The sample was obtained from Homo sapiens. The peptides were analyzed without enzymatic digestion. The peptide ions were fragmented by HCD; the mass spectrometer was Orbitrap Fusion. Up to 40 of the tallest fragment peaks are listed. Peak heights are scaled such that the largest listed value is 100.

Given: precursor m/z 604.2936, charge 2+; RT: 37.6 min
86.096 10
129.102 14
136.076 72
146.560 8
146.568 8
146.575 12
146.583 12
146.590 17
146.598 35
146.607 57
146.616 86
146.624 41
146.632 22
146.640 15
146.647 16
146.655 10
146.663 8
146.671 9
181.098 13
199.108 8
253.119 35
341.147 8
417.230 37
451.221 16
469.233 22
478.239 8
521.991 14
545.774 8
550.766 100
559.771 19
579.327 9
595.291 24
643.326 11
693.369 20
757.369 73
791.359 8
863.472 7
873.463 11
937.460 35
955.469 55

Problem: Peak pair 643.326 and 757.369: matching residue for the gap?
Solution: Observed difference: 114.043. Matching residue: asparagine (N). Residue mass: 114.043.

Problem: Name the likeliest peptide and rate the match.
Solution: RLM(ox)PENPTYA, 99%

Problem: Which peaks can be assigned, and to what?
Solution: 86.10 [L/I immonium], 136.08 [Y immonium], 181.10 [int(PT-H2O)], 199.11 [int(PT)], 253.12 [y2+], 341.15 [int(PEN)], 417.23 [b3+], 451.22 [y4+], 469.23 [b8-H2O++], 478.24 [b8++], 550.77 [b9-H2O++], 559.77 [b9++], 579.33 [b5-CH4SO+], 595.29 [p-H2O++], 643.33 [b5+], 693.37 [b6-CH4SO+], 757.37 [b6+], 791.36 [y7+], 937.46 [b8-H2O+], 955.47 [b8+]

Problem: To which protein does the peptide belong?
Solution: E3 ubiquitin-protein ligase listerin (LTN1, O94822), residues 1518 to 1527.